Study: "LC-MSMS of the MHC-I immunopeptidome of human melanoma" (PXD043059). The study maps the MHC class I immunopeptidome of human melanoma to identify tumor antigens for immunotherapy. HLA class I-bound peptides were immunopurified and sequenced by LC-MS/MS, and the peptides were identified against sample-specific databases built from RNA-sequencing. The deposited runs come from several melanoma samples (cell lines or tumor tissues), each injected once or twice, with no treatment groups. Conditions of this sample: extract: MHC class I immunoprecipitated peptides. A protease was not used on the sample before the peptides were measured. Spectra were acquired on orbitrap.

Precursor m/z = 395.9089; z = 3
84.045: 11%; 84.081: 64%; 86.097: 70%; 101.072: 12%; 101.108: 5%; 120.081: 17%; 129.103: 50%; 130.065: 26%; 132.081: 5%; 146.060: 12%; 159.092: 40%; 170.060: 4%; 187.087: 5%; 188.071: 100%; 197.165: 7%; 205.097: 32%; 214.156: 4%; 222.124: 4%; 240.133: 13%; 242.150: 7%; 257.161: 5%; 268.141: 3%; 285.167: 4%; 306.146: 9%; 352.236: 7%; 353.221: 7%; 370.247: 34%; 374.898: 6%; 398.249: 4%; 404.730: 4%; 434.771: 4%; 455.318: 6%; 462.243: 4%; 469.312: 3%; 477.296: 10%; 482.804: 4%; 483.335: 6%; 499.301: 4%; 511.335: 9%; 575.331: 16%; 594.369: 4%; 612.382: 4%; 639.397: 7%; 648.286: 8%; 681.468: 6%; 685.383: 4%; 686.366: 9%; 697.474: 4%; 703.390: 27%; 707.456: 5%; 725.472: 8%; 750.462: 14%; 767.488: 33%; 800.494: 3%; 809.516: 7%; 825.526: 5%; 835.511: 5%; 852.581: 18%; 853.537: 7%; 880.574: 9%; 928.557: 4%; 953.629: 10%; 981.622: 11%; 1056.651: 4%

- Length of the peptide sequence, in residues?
  The peptide is 9 residues long.

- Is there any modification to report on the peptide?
  Modifications to report: none.

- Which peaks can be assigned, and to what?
  y1 +W at 205.097; y2 +T at 306.146; y4 +RI at 575.331; y5 +Q at 703.390; b2 +KQ at 257.161; b3 +I at 370.247; b4 +I at 483.335; b6 +QR at 767.488; b7 +I at 880.574; b8 +T at 981.622; y1-H2O at 187.087; y5-H2O at 685.383; y5-NH3 at 686.366; b2-NH3 at 240.133; b3-H2O at 352.236; b3-NH3 at 353.221; b6-NH3 at 750.462; b8-NH3++ at 482.804; a1 at 101.108; a7 at 852.581; a8 at 953.629; int(QI-CO) at 214.156; int(QI) at 242.150; int(QR) at 285.167; int(IQR) at 398.249; int(QRIT) at 499.301; int(IIQR) at 511.335; imm(Q-NH3) at 84.045; imm(K-NH3) at 84.081; imm(L/I) at 86.097; imm(Q) at 101.072; imm(W) at 159.092

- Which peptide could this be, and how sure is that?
  KQIIQRITW
Probability: 99%

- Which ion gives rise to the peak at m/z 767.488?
  That's b6 at m/z 767.488, in other words the first 6 residues (KQIIQR), charge 1+.